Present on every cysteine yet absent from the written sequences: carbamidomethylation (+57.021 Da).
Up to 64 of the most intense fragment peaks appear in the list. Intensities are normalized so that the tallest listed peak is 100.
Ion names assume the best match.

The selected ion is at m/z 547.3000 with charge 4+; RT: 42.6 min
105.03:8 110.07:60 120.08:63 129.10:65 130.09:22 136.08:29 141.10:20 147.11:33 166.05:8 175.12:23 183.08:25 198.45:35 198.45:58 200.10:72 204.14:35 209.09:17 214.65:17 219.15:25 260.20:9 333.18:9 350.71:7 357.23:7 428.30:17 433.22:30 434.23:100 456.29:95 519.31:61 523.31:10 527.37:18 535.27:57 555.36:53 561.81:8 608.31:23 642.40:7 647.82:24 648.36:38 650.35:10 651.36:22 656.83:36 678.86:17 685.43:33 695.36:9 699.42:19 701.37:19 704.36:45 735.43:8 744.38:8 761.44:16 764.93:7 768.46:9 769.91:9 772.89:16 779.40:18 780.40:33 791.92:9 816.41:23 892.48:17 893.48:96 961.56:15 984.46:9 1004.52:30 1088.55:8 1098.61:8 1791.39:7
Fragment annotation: 110.07 (imm H), 129.10 (y1-H2O), 130.09 (y1-NH3), 147.11 (y1), 204.14 (y2), 333.18 (y3), 357.23 (b3), 428.30 (a4), 434.23 (y4), 456.29 (b4), 527.37 (a5), 535.27 (y5), 555.36 (b5), 642.40 (b6), 647.82 (b13-H2O^2), 648.36 (y6), 656.83 (b13^2), 699.42 (b7), 704.36 (b14-H2O^2), 744.38 (y14^2), 761.44 (y7), 769.91 (b15^2), 772.89 (y15^2), 816.41 (y16^2), 961.56 (y9), 1088.55 (b11), 1098.61 (y10)
Leading candidate: VRTVVSGSCAAHSLLITTEGK (99%)
Modified residues: only the fixed ones | Intensity explained: 48% | Backbone bonds with an ion: 15 of 20 | Taxon: Homo sapiens | Neutral mass: 2185.171 Da

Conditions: This sample is of Homo sapiens origin. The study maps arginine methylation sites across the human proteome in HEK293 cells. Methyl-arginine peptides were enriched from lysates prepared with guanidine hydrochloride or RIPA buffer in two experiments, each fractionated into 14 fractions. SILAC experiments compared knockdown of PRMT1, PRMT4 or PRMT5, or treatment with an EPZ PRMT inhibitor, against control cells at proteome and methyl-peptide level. Recorded for this sample: strain: HEK293; material: cells; fraction: 14. Proteolytic enzyme: trypsin. Fragmentation type: HCD.